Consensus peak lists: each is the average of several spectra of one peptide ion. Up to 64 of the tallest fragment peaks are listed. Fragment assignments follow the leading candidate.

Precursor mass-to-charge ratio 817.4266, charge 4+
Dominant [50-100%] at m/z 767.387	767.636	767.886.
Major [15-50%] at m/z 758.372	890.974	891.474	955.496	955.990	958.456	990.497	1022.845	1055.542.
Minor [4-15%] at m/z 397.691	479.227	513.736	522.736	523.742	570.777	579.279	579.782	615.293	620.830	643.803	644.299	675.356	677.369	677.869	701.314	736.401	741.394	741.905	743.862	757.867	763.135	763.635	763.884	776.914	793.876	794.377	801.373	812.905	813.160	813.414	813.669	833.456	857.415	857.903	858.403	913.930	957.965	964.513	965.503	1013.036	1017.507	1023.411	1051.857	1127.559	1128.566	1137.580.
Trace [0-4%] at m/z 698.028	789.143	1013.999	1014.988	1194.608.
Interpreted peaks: y6 736.40 | y8 964.51 | y9 1127.56 | y10^2 620.83 | y11^2 677.37 | y12^2 741.39 | y13^2 776.91 | y14^2 833.46 | y15^2 890.97 | y16^2 955.50 | y18^2 1055.54 | y19^3 758.37 | y25^3 990.50 | y26^3 1022.85 | y26^4 767.39 | y27^3 1051.86 | y27^4 789.14 | b10^2 579.28 | b13^2 743.86 | b14^2 801.37 | b15^2 857.90 | b18^2 1014.00 | y19-NH3^2 1128.57 | precursor-H2O^4 812.91 | precursor-NH3^4 813.16 | b10^2 M+1 579.78 | y12^2 M+1 741.91 | y26^4 M+1 767.64 | y26^4 M+2 767.89 | precursor-NH3^4 M+1 813.41 | precursor-NH3^4 M+2 813.67 | b15^2 M+1 858.40 | y15^2 M+1 891.47 | y16^2 M+1 955.99 | y8 M+1 965.50
Peptide: ISPPPHHDIYSIEDLAQLIYDLHQINPK (99%)
Modifications: none; Explained intensity: 75%; Protein match: Ferredoxin-dependent glutamate synthase, chloroplastic (GLSF, P23225); Taxon: Zea mays; Order not shown by the fragments: P4-I9, S11-I12, D21-L22, H23-K28

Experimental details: Source organism: Zea mays. These are CID spectra.